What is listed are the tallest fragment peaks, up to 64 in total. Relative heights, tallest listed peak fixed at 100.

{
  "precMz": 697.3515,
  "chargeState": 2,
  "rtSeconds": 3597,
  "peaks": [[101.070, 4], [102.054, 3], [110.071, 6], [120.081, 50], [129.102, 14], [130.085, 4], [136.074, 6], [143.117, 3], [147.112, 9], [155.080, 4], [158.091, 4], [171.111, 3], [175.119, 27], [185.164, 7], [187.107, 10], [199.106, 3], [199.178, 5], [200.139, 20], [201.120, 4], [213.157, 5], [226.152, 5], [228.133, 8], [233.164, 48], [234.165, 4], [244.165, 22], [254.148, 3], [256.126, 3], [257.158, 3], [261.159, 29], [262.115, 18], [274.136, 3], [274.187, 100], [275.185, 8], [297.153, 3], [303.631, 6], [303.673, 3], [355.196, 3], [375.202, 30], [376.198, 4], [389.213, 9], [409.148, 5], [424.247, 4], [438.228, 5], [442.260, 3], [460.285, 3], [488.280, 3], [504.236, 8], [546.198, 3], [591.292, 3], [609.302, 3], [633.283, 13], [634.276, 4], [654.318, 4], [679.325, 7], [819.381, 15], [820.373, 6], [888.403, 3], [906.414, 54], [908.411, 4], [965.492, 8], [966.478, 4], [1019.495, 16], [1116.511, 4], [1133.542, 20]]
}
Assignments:
* 102.054 = imm. E
* 120.081 = imm. F
* 158.091 = y1-NH3
* 175.119 = y1
* 200.139 = internal-NL-CO
* 228.133 = internal-NL
* 233.164 = a2
* 257.158 = y2-NH3
* 261.159 = b2
* 262.115 = internal-FN
* 274.187 = y2
* 375.202 = b3
* 389.213 = y3
* 504.236 = y4
* 633.283 = y5
* 819.381 = y6
* 888.403 = y7-H2O
* 906.414 = y7
* 1019.495 = y8
* 1116.511 = y9-NH3
* 1133.542 = y9
Top hit: LFNLSK[+58.0055]EDDVR (confidence 0.75)
Precursor neutral mass: 1392.688 Da

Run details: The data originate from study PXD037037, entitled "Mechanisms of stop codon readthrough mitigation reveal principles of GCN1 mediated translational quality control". Species in the dataset: Caenorhabditis elegans and Homo sapiens. Digestion protease: trypsin. Spectra from Q Exactive HF, fragmentation method HCD.